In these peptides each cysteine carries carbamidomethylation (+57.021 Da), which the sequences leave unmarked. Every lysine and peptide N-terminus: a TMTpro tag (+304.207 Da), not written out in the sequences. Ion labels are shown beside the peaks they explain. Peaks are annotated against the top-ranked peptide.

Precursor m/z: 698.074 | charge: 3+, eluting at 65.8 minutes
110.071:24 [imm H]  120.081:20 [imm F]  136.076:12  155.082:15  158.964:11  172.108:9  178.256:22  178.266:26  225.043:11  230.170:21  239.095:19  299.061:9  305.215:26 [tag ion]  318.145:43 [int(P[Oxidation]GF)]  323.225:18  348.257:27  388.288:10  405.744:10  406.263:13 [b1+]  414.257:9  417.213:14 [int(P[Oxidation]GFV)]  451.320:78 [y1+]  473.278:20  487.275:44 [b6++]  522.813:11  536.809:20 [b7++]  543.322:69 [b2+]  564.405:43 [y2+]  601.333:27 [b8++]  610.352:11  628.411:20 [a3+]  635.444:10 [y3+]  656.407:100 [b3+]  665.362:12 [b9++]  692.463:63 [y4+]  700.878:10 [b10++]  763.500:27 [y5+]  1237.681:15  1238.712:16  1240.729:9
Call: THLP[Oxidation]GFVEQAGALK
Confidence: 55%
Neutral mass: 2091.200 Da

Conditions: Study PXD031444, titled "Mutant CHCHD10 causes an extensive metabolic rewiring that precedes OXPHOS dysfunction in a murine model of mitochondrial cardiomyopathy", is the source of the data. Source organism: Mus musculus. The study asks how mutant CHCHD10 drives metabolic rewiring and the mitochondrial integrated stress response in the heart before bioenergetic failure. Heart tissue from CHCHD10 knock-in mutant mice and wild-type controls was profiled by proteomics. Recorded for this sample: material: heart. Protease for the digest: trypsin. MS/MS on Orbitrap Fusion Lumos, fragmentation by HCD.